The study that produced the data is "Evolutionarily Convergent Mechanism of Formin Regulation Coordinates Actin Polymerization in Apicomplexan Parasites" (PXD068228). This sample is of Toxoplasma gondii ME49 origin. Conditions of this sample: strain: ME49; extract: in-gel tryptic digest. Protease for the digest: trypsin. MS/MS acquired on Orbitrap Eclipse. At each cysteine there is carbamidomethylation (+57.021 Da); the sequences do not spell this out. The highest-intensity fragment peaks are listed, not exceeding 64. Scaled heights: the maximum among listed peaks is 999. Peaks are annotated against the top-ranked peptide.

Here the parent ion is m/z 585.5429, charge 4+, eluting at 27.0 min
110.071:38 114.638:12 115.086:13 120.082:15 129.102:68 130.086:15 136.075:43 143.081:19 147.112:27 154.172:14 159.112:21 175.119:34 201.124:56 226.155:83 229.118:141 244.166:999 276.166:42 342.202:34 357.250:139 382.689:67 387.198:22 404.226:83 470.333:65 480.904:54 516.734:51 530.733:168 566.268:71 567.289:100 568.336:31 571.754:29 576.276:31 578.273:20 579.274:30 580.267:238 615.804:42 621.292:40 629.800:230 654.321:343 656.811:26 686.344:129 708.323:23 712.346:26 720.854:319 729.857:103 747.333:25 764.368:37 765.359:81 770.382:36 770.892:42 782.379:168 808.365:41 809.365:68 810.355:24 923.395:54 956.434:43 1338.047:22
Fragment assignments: 175.119 y1 +R; 276.166 y2 +T; 404.226 y3 +Q; 567.289 y4 +Y; 654.321 y5 +S; 782.379 y6 +Q; 923.395 b8; 530.733 b9^2 +H; 580.267 b10^2 +V; 629.800 b11^2 +V; 686.344 b12^2 +L; 729.857 b13^2 +S; 387.198 y3-NH3; 764.368 y6-H2O; 765.359 y6-NH3; 382.689 y6-H2O^2; 571.754 b10-NH3^2; 621.292 b11-NH3^2; 720.854 b13-H2O^2; 770.382 b14-H2O^2; 201.124 int(LS); 110.071 H immonium; 136.075 Y immonium
Interpretation: KANNDNEHHVVLSVQSYQTR
How sure: 99%
PTMs: none; Elemental formula: C98H155N33O34; Theoretical neutral mass: 2338.1414 Da; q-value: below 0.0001